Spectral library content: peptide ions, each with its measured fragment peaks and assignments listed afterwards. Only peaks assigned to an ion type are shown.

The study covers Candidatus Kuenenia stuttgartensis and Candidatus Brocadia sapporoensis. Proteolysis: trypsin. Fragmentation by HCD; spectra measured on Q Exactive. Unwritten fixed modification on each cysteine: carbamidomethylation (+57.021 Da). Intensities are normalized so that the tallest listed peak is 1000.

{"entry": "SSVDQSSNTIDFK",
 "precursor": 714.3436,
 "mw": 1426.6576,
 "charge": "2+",
 "mz_values": [101.0723, 120.0814, 129.1029, 130.0872, 147.0776, 147.1136, 157.0619, 175.0722, 256.1312, 294.1826, 389.1706, 390.1644, 409.2124, 623.3411, 824.4117, 911.4542, 1154.5338],
 "intensity_values": [190, 269, 1000, 337, 202, 492, 89, 261, 368, 413, 89, 90, 295, 124, 204, 345, 183],
 "assignment": ["imm. Q", "imm. F", "y1-H2O", "y1-NH3", "a2", "y1", "b2-H2O", "b2", "b3-H2O", "y2", "b4", "int(SSNT)", "y3", "y5", "y7", "y8", "y10"]}
Confidence: firm